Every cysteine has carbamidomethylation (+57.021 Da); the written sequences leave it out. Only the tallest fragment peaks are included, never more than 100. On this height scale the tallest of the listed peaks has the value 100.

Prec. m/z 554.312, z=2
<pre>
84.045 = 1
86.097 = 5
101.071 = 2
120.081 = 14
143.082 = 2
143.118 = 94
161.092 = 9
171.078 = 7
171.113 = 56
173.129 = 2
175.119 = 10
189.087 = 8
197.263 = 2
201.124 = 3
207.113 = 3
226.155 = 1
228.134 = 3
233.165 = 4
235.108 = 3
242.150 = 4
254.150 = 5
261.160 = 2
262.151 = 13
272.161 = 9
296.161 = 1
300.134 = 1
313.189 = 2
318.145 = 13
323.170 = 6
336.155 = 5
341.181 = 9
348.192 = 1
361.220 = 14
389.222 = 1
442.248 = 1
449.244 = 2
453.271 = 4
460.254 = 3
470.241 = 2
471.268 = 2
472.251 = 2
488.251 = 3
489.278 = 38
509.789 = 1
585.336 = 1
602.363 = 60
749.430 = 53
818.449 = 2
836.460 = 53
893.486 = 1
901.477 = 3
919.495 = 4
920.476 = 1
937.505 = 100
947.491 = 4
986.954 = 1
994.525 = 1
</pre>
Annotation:
y1 +R: 175.119
y2 +S: 262.151
y3 +V: 361.220
y4 +Q: 489.278
y5 +L: 602.363
y6 +F: 749.430
y7 +S: 836.460
y8 +T: 937.505
b2 +AV: 171.113
b3 +T: 272.161
y4-18: 471.268
y4-17: 472.251
y5-17: 585.336
y7-18: 818.449
y8-18: 919.495
y8-17: 920.476
y8-18(2+): 460.254
y9-18(2+): 509.789
b3-18: 254.150
b4-18: 341.181
b5-18: 488.251
a2: 143.118
int. TS-28: 161.092
int. TS-18: 171.078
int. VT-28: 173.129
int. TS: 189.087
int. VT: 201.124
int. SF-28: 207.113
int. QV: 228.134
int. FL-28: 233.165
int. SF: 235.108
int. LQ: 242.150
int. FL: 261.160
int. TSF-18: 318.145
int. TSF: 336.155
int. SFL: 348.192
imm Q-17: 84.045
imm L/I: 86.097
imm Q: 101.071
imm F: 120.081
Sequence: AVTSFLQVSR (confidence 99%)
Molecular formula: C49H82N14O15
Bonds covered: 8 of 9
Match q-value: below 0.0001
Source protein: 5'-nucleotidase (SMACR_07282, A0A8S8ZLE5)
Location: 499-508
Precursor neutral mass: 1106.609 Da
Residues the ladder does not order: A1-V2

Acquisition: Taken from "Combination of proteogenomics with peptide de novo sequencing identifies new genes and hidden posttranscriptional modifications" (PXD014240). Sample species: Sordaria macrospora. Experimental condition: strain: R19027 (wild type); genotype: wild type; genome: PRJNA391581; material: mycelium; time: 7 days; medium: BMM liquid medium; method: trypsin digestion, pH 8. Digested with trypsin.